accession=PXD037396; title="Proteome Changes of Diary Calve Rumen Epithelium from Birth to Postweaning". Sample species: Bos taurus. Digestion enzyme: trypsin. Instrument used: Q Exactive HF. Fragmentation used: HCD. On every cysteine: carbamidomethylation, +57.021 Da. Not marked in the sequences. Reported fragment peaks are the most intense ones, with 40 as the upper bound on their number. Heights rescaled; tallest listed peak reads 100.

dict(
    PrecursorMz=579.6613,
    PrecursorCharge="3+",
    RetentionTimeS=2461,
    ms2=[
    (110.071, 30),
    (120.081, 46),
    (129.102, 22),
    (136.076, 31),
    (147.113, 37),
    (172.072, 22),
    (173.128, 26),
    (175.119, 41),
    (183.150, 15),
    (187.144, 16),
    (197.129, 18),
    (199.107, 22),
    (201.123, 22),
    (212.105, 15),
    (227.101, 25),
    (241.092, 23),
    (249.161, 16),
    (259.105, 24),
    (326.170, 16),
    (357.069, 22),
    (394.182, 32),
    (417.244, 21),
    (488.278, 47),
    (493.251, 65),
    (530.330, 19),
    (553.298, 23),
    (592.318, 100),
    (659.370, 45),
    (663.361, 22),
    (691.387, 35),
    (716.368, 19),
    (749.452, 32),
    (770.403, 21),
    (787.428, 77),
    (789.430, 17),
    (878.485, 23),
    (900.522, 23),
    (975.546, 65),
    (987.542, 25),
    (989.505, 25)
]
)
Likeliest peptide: GHQAVVVAPEVNLYIK (confident)
PTMs: none
Monoisotopic mass: 1735.9621 Da
Mass error: -0.0 ppm
Share of listed intensity explained: 47%
Bonds covered: 7 of 15
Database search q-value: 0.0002
Organism: Bos taurus
Measured neutral mass: 1735.962 Da
Peaks accounted for: imm(H) = 110.071, y1-H2O = 129.102, imm(Y) = 136.076, y1 = 147.113, int(PE-CO) = 199.107, int(PE) = 227.101, int(PEV) = 326.170, b4 = 394.182, y8^2 = 488.278, b5 = 493.251, int(PEVNL) = 553.298, b6 = 592.318, b7 = 691.387, y6 = 749.452, y8 = 975.546